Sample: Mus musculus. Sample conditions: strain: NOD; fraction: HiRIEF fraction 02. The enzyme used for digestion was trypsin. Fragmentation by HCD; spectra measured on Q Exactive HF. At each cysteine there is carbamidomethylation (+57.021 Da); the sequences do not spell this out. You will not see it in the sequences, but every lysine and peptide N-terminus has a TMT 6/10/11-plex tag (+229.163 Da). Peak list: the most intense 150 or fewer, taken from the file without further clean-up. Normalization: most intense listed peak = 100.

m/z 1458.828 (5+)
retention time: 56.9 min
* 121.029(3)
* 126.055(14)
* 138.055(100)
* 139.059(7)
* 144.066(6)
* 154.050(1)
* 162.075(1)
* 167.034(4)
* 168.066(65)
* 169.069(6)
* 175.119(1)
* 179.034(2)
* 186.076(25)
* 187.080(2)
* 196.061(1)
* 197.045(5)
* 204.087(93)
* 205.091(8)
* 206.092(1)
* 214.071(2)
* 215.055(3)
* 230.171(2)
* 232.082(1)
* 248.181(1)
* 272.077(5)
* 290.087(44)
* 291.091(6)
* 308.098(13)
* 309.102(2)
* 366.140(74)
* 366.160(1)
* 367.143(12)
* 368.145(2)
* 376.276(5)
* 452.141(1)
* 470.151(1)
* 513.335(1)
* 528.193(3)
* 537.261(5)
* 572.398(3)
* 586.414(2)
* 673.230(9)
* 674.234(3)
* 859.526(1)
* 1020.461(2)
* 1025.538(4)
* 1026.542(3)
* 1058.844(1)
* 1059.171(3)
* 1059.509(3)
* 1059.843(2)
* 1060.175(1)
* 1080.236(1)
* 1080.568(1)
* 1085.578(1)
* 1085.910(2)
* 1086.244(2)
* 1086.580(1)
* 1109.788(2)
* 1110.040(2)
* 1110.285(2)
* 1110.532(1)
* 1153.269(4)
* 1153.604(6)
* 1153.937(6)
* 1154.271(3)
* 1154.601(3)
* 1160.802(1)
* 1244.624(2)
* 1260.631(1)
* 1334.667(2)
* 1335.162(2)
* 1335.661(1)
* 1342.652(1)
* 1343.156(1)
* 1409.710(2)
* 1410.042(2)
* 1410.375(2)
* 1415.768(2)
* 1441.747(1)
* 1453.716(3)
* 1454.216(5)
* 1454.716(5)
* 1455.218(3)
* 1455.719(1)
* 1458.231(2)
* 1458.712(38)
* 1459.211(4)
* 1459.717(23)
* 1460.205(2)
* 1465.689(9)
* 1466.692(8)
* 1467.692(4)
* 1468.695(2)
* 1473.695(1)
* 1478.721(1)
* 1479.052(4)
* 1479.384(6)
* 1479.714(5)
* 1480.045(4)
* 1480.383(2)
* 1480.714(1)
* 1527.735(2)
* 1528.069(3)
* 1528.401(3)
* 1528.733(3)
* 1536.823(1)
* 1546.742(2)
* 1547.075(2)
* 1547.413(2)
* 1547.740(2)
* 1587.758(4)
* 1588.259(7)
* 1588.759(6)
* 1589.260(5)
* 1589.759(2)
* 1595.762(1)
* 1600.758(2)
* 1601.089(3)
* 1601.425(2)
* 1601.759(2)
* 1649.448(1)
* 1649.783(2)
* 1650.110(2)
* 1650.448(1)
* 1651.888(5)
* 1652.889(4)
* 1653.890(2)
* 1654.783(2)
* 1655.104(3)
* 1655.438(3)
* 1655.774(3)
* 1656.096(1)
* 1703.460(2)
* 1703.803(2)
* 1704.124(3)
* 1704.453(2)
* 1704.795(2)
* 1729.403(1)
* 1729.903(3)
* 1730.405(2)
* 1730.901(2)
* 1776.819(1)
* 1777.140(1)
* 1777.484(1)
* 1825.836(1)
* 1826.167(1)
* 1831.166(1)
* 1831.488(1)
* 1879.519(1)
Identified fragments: nothing assigned
Sequences that fit: no reliable match
Precursor neutral mass: 7289.104 Da